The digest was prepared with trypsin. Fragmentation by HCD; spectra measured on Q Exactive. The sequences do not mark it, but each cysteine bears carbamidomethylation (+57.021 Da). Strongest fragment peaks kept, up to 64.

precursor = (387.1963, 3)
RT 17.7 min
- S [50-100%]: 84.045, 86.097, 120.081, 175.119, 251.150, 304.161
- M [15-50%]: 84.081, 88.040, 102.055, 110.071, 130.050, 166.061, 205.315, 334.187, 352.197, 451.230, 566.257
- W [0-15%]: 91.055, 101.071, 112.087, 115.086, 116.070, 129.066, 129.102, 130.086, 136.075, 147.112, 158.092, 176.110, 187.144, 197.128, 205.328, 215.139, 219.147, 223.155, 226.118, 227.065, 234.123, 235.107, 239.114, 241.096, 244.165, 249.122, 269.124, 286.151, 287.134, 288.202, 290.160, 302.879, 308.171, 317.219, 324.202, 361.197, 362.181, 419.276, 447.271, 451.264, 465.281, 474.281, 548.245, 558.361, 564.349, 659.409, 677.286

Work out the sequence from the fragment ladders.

The neutral mass of the precursor (m/z 387.1963, 3+) is 1158.567 Da.

From the C-terminus, the y series, with water plus one proton (19.018) as its origin:
y1 175.119: +156.101 = R
y2 304.161: +129.042 = maybe E
y3 451.230: +147.069 = F
y4 566.257: +115.027 = D
The gap from the last y ion to the whole peptide (MH+) is 593.32, which corresponds to a gap, left open

b series, read from the N-terminus, starting from a proton (1.007):
b2 251.150: +250.143 = a gap consistent with H + L/I
b3 352.197: +101.047 = T
b4 465.281: +113.084 = L/I

Joining the ladders at b 465.281 and y 566.257: 129.04 = E

Sequence with mass gaps: {250.143}TLEDF{129.042}R. Mass does not tell L from I, so L stands for either.

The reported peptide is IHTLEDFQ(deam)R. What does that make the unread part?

- IH: calculated 250.143, observed 250.143
- Q(deam): calculated 129.043, observed 129.042
Total: 1158.567 Da calculated, 1158.567 Da from the precursor.

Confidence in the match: confident, 99%
Explained peaks: imm. L/I at 86.10; y1 at 175.12; imm. F at 120.08; imm. E-18 at 84.05; y2 at 304.16; b2 at 251.15; y3 at 451.23; imm. E at 102.06; b3 at 352.20; y4 at 566.26; b3-18 at 334.19; imm. H at 110.07; imm. D at 88.04; internal HT at 239.11; internal TL-28 at 187.14; y2-18 at 286.15; y1-17 at 158.09; y5-18 at 677.29; y2-17 at 287.13; internal TL at 215.14; b4-18 at 447.27; b4 at 465.28; y4-18 at 548.25; internal TL-18 at 197.13; imm. R-17 at 112.09; a2 at 223.16; a3 at 324.20; y3^2+ at 226.12